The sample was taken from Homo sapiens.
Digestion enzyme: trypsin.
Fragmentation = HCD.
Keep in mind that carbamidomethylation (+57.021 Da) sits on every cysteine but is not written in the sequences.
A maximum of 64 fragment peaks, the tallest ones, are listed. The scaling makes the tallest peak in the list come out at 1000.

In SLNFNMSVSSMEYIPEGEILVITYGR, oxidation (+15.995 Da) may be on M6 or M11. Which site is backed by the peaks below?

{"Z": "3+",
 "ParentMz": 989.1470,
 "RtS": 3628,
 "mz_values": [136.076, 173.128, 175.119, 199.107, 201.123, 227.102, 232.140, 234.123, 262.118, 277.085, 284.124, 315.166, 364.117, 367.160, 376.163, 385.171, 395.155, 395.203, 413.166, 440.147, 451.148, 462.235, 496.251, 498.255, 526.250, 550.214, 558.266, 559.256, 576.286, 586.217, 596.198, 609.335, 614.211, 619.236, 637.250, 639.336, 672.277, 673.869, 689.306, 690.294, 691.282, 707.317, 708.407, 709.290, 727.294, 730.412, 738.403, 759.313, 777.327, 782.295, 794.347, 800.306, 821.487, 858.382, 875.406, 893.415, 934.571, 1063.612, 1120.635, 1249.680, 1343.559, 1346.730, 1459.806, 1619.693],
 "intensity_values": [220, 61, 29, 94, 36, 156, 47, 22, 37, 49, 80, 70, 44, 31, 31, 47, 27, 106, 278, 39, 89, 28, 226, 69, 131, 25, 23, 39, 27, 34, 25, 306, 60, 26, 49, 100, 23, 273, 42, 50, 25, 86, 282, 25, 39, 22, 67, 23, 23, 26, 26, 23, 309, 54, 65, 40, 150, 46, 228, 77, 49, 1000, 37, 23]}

The modification must be on M11, not on M6, to fit b6+ at 707.317, b7+ at 794.347 and b8+ at 893.415. The peptide is SLNFNMSVSSM[Oxidation]EYIPEGEILVITYGR; the site is M11.

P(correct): 99%
Assignments:
136.076	immonium Y
173.128	a2+
175.119	y1+
199.107	internal PE-CO
201.123	b2+
227.102	internal PE
232.140	y2+
234.123	internal NF-CO
262.118	internal NF
277.085	internal M[Oxidation]E
284.124	internal PEG
315.166	b3+
364.117	internal SM[Oxidation]E
376.163	internal NFN
395.203	y3+
413.166	internal PEGE
440.147	internal M[Oxidation]EY
451.148	internal SSM[Oxidation]E
462.235	b4+
496.251	y4+
526.250	internal PEGEI
558.266	b5-H2O+
559.256	b5-NH3+
609.335	y5+
639.336	internal PEGEIL
673.869	y12++
689.306	b6-H2O+
690.294	b6-NH3+
707.317	b6+
708.407	y6+
730.412	y13++
777.327	b7-NH3+
794.347	b7+
821.487	y7+
875.406	b8-H2O+
893.415	b8+
934.571	y8+
1063.612	y9+
1120.635	y10+
1249.680	y11+
1343.559	b12+
1346.730	y12+
1459.806	y13+
1619.693	b14+